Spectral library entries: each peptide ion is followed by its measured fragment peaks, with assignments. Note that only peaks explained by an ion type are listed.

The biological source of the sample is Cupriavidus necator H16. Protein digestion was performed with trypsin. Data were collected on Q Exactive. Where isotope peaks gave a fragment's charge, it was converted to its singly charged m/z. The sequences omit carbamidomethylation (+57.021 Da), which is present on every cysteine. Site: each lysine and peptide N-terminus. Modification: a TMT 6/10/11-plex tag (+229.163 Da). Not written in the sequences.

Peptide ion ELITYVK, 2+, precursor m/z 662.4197
pk 102.056 2 immonium E
pk 136.076 12 immonium Y
pk 230.171 48 cleaved tag
pk 237.125 1 internal TY-CO
pk 265.119 1 internal TY
pk 331.219 10 a1
pk 359.214 28 b1
pk 376.277 25 y1
pk 444.304 6 a2
pk 472.298 24 b2
pk 475.346 10 y2
pk 557.387 3 a3
pk 585.382 14 b3
pk 638.408 11 y3
pk 668.419 3 b4-H2O
pk 686.430 11 b4
pk 739.456 18 y4
pk 821.499 2 a5
pk 831.483 4 b5-H2O
pk 849.493 8 b5
pk 852.540 8 y5
pk 948.562 6 b6
pk 965.624 7 y6
pk 1323.831 100 precursor
Assignment confidence: 99%

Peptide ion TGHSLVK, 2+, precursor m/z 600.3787
pk 110.072 8 immonium H
pk 230.171 53 cleaved tag
pk 303.225 3 a1
pk 306.670 1 b4²⁺
pk 331.220 6 b1
pk 376.277 39 y1
pk 388.242 5 b2
pk 475.346 6 y2
pk 497.305 4 a3
pk 525.299 4 b3
pk 588.433 5 y3
pk 612.333 5 b4
pk 675.460 8 y4
pk 697.420 2 a5
pk 725.415 7 b5
pk 812.517 3 y5
pk 824.484 3 b6
pk 869.543 2 y6
pk 1199.759 100 precursor
Assignment confidence: 99%